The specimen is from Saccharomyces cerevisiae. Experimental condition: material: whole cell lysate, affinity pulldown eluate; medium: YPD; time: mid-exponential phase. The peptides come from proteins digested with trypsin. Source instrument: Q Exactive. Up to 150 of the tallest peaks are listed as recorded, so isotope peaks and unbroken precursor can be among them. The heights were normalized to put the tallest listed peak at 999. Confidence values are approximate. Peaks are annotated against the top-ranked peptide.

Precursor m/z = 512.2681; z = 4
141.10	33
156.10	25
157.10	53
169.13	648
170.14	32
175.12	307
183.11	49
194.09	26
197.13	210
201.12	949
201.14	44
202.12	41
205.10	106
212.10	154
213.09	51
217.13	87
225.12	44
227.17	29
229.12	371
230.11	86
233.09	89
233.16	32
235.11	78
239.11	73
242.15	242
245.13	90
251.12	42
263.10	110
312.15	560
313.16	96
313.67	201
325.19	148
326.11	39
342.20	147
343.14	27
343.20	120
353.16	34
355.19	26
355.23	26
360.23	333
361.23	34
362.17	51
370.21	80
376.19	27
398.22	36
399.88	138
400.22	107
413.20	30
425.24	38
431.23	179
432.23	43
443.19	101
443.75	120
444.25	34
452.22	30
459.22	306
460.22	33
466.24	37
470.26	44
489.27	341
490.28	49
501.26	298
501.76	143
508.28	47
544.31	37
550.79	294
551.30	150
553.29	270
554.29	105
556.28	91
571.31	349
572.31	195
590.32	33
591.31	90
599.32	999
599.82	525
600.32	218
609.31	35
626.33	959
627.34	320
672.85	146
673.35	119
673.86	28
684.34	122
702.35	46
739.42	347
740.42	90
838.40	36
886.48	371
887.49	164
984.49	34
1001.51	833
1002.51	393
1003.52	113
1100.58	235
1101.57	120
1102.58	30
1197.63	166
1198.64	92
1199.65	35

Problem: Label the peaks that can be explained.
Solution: 175.12 is y1 +R | 360.23 is y3 +GK | 489.27 is y4 +E | 626.33 is y5 +H | 313.67 is y5^2 | 739.42 is y6 +I | 370.21 is y6^2 | 886.48 is y7 +F | 443.75 is y7^2 | 1001.51 is y8 +D | 501.26 is y8^2 | 1100.58 is y9 +V | 550.79 is y9^2 | 1197.63 is y10 +P | 599.32 is y10^2 | 399.88 is y10^3 | 672.85 is y11^2 +F | 229.12 is b2 +DL | 342.20 is b3 +L | 470.26 is b4 +Q | 571.31 is b5 +T | 702.35 is b6 +M | 609.31 is y5-NH3 | 984.49 is y8-NH3 | 590.32 is y10-H2O^2 | 553.29 is b5-H2O | 684.34 is b6-H2O | 201.12 is a2 | 169.13 is internal PV-CO | 197.13 is internal PV | 205.10 is internal TM-CO | 212.10 is internal QT-H2O | 217.13 is internal FP-CO | 227.17 is internal LL | 230.11 is internal QT | 233.09 is internal TM | 235.11 is internal DF-CO | 242.15 is internal LQ | 245.13 is internal FP | 263.10 is internal DF | 312.15 is internal PVD | 325.19 is internal LQT-H2O | 343.20 is internal LQT | 355.23 is internal LLQ | 362.17 is internal VDF | 376.19 is internal DFI | 398.22 is internal FIH | 452.22 is internal HEGK | 459.22 is internal FPVD | 572.31 is internal PVDFI | 170.14 is internal PV-CO M+1 | 202.12 is a2 M+1 | 313.16 is internal PVD M+1 | 361.23 is y3 M+1 | 400.22 is y10^3 M+1 | 444.25 is y7^2 M+1 | 460.22 is internal FPVD M+1 | 490.28 is y4 M+1 | 501.76 is y8^2 M+1 | 551.30 is y9^2 M+1 | 599.82 is y10^2 M+1 | 600.32 is y10^2 M+2 | 627.34 is y5 M+1 | 673.35 is y11^2 M+1 | 673.86 is y11^2 M+2 | 740.42 is y6 M+1 | 887.49 is y7 M+1 | 1002.51 is y8 M+1 | 1003.52 is y8 M+2 | 1101.57 is y9 M+1 | 1102.58 is y9 M+2 | 1198.64 is y10 M+1 | 1199.65 is y10 M+2

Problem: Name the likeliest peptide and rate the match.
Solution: DLLQTMFPVDFIHEGKR
ID confidence: 0.99

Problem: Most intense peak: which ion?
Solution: That peak, m/z 599.32, is y10^2: the last 10 residues (PVDFIHEGKR), charge 2+.

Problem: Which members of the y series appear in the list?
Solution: y1, y3, y4, y5, y6, y7, y8, y9, y10 and y11.